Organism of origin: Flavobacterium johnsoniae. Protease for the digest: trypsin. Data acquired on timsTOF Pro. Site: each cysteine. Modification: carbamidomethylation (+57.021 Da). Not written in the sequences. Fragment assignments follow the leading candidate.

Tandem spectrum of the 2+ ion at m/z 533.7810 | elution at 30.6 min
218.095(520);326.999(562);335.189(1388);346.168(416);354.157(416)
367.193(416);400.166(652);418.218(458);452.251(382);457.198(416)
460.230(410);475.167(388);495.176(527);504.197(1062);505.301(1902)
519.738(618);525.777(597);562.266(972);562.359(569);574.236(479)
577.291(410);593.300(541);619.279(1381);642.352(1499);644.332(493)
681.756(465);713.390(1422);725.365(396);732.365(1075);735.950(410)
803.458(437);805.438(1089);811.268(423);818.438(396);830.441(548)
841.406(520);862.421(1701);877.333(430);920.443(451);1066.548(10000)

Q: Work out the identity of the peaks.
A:
335.19 → y3
505.30 → y5
642.35 → y6
713.39 → y7
562.27 → b5
619.28 → b6
732.37 → b7
920.44 → b9
1066.55 → precursor

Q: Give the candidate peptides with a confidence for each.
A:
1. [Gln->pyro-Glu]-QLEAHGLTSK 0.99

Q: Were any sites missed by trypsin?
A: Missed cleavages: none.

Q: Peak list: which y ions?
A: y3, y5, y6 and y7.